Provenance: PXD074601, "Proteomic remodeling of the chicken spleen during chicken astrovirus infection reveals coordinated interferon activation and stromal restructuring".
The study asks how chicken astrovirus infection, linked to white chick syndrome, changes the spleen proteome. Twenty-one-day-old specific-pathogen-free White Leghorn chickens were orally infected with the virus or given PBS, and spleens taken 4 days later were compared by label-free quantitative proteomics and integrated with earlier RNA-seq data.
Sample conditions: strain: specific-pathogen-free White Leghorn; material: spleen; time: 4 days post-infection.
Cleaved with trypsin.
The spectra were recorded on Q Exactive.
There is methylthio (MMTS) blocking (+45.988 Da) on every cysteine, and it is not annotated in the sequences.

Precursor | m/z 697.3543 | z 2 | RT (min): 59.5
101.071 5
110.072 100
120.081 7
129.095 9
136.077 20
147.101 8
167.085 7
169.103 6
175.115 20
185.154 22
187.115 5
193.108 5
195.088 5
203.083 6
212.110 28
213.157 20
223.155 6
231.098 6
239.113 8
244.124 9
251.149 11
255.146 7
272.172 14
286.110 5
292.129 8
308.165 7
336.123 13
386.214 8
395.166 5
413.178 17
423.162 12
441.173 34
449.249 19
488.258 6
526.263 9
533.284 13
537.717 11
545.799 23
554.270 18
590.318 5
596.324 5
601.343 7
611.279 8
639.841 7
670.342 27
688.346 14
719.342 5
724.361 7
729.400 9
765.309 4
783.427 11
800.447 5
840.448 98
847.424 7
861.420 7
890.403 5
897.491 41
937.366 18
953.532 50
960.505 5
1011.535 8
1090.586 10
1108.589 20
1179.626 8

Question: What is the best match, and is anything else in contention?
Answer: DSTHLGLHFNPR, near certain

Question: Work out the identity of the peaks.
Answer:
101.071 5 unassigned
110.072 100 imm H
120.081 7 imm F
129.095 9 unassigned
136.077 20 unassigned
147.101 8 unassigned
167.085 7 unassigned
169.103 6 unassigned
175.115 20 unassigned
185.154 22 unassigned
187.115 5 unassigned
193.108 5 unassigned
195.088 5 unassigned
203.083 6 unassigned
212.110 28 unassigned
213.157 20 unassigned
223.155 6 internal HL-CO
231.098 6 unassigned
239.113 8 internal TH
244.124 9 unassigned
251.149 11 internal HL
255.146 7 y2-NH3+
272.172 14 y2+
286.110 5 unassigned
292.129 8 unassigned
308.165 7 unassigned
336.123 13 unassigned
386.214 8 y3+
395.166 5 unassigned
413.178 17 a4+
423.162 12 b4-H2O+
441.173 34 b4+
449.249 19 unassigned
488.258 6 unassigned
526.263 9 unassigned
533.284 13 y4+
537.717 11 unassigned
545.799 23 y9++
554.270 18 unassigned
590.318 5 unassigned
596.324 5 y10++
601.343 7 unassigned
611.279 8 b6+
639.841 7 y11++
670.342 27 y5+
688.346 14 precursor-H2O++
719.342 5 unassigned
724.361 7 b7+
729.400 9 unassigned
765.309 4 unassigned
783.427 11 y6+
800.447 5 unassigned
840.448 98 y7+
847.424 7 unassigned
861.420 7 b8+
890.403 5 unassigned
897.491 41 unassigned
937.366 18 unassigned
953.532 50 y8+
960.505 5 unassigned
1011.535 8 unassigned
1090.586 10 y9+
1108.589 20 unassigned
1179.626 8 unassigned

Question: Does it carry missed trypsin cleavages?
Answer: There are none.

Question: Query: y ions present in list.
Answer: y2, y3, y4, y5, y6, y7, y8, y9, y10 and y11.